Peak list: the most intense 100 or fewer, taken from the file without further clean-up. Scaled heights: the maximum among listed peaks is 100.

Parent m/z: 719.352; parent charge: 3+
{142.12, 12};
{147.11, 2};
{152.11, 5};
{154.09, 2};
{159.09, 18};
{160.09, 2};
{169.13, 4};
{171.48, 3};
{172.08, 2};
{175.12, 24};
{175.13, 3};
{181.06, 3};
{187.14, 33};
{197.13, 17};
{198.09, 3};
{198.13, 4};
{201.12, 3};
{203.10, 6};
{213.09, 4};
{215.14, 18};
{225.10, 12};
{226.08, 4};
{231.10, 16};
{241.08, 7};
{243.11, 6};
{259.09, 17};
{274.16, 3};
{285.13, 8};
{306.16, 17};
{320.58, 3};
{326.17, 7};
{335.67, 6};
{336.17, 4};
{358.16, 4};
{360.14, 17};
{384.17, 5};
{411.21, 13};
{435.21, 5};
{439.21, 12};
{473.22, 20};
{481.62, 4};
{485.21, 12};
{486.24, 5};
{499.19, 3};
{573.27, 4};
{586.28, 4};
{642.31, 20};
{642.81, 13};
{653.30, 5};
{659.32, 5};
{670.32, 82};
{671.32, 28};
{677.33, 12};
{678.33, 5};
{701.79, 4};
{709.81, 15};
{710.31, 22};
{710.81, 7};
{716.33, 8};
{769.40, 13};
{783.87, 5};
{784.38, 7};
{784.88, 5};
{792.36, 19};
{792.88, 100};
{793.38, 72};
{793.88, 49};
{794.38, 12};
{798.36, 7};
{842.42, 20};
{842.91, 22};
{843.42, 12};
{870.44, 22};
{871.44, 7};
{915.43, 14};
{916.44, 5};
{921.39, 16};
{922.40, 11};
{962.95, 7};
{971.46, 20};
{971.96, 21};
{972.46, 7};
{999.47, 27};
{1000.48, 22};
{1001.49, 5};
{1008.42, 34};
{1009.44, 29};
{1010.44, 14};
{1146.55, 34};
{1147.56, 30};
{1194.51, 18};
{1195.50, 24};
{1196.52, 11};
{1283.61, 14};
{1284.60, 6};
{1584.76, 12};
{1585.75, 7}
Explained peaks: 175.12 is y(1)+, 486.24 is y(4)+, 573.27 is y(5)+, 670.32 is y(6)+, 335.67 is y(6)++, 769.40 is y(7)+, 870.44 is y(8)+, 999.47 is y(9)+, 1146.55 is y(10)+, 1283.61 is y(11)+, 642.31 is y(11)++, 1584.76 is y(14)+, 792.88 is y(14)++, 842.42 is y(15)++, 971.46 is y(17)++, 215.14 is b(2)+, 473.22 is b(4)+, 653.30 is y(6)-NH3+, 783.87 is y(14)-H2O++, 962.95 is y(17)-NH3++, 197.13 is b(2)-H2O+, 326.17 is b(3)-H2O+, 187.14 is a(2)+, 201.12 is int TV, 203.10 is int TE-CO, 213.09 is int TE-H2O, 225.10 is int SH, 231.10 is int TE, 241.08 is int EE-H2O, 259.09 is int EE, 285.13 is int FH, 358.16 is int EEV, 360.14 is int TEE, 439.21 is int PGFH, 198.13 is b(2)-H2O+ M+1, 336.17 is y(6)++ M+1, 642.81 is y(11)++ M+1, 671.32 is y(6)+ M+1, 784.38 is y(14)-H2O++ M+1, 784.88 is y(14)-H2O++ M+2, 793.38 is y(14)++ M+1, 793.88 is y(14)++ M+2, 794.38 is y(14)++ M+3, 842.91 is y(15)++ M+1, 843.42 is y(15)++ M+2, 871.44 is y(8)+ M+1, 971.96 is y(17)++ M+1, 972.46 is y(17)++ M+2, 1000.48 is y(9)+ M+1, 1001.49 is y(9)+ M+2, 1147.56 is y(10)+ M+1, 1284.60 is y(11)+ M+1
Peptide: LTEEVPGFHFETVPSSSHR
How sure: 0.99
Alternative assignments: nothing close
Modifications: none; Chemical formula: C96H142N26O31; Calculated mass: 2155.0334 Da; Bond coverage: 12 of 18; Protein: Hydrolase (B9G79_02085, A0A1Z3ND29); Location: 214-232; Species: Bdellovibrio bacteriovorus; Order not fixed by the main ion series: L1-T2, P6-F8, S16-H18
Probable second peptide in the scan: QNWSEDEIEMR, charge 2, m/z 718.81; its peaks: 243.11 is b(2)+, 306.16 is y(2)+, 677.33 is y(5)+, 792.36 is y(6)+, 921.39 is y(7)+, 1008.42 is y(8)+, 1194.51 is y(9)+

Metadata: Cleavage enzyme: trypsin. These are HCD spectra.